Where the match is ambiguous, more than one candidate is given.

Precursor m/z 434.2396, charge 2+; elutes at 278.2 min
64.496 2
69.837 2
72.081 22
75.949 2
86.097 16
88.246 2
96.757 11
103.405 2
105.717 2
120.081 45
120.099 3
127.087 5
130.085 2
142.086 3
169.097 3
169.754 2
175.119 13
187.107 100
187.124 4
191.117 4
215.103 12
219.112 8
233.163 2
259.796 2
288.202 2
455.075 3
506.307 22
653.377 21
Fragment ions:
| m/z | ion |
|---|---|
| 72.081 | immonium V |
| 86.097 | immonium L/I |
| 120.081 | immonium F |
| 175.119 | y1 |
| 187.107 | a2 |
| 191.117 | int. FA-CO |
| 215.103 | b2 |
| 219.112 | int. FA |
| 288.202 | y2 |
| 506.307 | y4 |
| 653.377 | y5 |
Top hit: DVFAFLR
How sure: 0.85
Other contenders: none
Modified residues: none
Elemental formula: C42H62N10O10
Monoisotopic mass: 866.4650 Da
Precursor mass error: -0.5 ppm
Bonds covered: 4 of 6
Residues the ladder does not order: D1-V2, A4-F5

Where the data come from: organism=Trichoplax sp. H2. Protein cleavage by trypsin. Instrument: Q Exactive, HCD.